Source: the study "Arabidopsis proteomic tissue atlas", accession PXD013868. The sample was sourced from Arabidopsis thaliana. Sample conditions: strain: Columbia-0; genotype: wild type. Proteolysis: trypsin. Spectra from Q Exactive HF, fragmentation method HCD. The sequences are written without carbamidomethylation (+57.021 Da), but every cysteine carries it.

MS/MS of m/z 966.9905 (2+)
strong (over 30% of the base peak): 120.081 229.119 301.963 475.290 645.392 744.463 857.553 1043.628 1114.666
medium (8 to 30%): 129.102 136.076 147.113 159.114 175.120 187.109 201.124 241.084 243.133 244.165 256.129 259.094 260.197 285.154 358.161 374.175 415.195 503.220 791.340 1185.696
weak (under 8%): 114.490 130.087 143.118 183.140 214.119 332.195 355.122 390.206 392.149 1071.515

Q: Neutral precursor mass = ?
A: In daltons, 1931.966, from (m/z − 1.00728) × 2.

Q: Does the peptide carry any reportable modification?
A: Yes, the peptide is modified: oxidation on M6.

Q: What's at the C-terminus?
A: It is lysine (K).

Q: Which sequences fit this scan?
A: VEEENM(+15.99)AAWLVGINTLK 99%

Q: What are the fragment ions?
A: y6 (645.392), y9 (1043.628), y8 (857.553), b2 (229.119), y7 (744.463), y10 (1114.666), y4 (475.290), y1 (147.113), a2 (201.124), y11 (1185.696), y1-H2O (129.102), internal EE (259.094), b3 (358.161), y2 (260.197), internal GIN (285.154), internal EE-H2O (241.084), y1-NH3 (130.087)

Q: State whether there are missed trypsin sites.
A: Zero missed sites.